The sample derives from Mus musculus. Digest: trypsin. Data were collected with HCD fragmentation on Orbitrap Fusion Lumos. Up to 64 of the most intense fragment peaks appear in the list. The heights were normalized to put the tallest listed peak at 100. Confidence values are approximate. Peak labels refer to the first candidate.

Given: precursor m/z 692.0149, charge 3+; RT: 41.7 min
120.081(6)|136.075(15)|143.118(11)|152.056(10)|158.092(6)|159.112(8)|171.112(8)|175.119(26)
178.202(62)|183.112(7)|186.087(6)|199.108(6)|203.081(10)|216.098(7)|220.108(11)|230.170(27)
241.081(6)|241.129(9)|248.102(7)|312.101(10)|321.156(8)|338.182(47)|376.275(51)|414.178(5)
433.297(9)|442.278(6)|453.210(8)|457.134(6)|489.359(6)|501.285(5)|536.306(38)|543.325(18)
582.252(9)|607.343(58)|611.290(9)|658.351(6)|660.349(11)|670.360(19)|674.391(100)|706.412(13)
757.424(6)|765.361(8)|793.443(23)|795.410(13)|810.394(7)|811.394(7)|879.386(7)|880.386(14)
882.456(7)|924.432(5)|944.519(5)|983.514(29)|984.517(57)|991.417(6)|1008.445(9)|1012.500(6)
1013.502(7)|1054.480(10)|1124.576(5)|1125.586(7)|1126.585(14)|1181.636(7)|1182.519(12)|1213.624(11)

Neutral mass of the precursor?
The value is 2073.023 Da, the product of (m/z − 1.00728) and 3.

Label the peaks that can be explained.
376.275 -> y(1)+ +K[+229.1629], 536.306 -> y(2)+ +C[+57.0215], 607.343 -> y(3)+ +A, 706.412 -> y(4)+ +V, 793.443 -> y(5)+ +S, 186.087 -> b(2)+ +AN, 810.394 -> b(7)+, 924.432 -> b(9)+ +GG, 1182.519 -> b(11)+ +EE, 158.092 -> a(2)+, 230.170 -> cleaved tag, 811.394 -> b(7)+ isotope

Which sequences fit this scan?
1. ANLM[+15.9949]HNLGGEEVSVAC[+57.0215]K[+229.1629], probability 95%

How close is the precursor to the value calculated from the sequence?
Expected m/z 692.0135; deviation +2.1 ppm.

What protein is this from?
Alpha-2-HS-glycoprotein (Ahsg, P29699), residues 232 to 248.

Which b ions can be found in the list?
b2, b7, b9 and b11.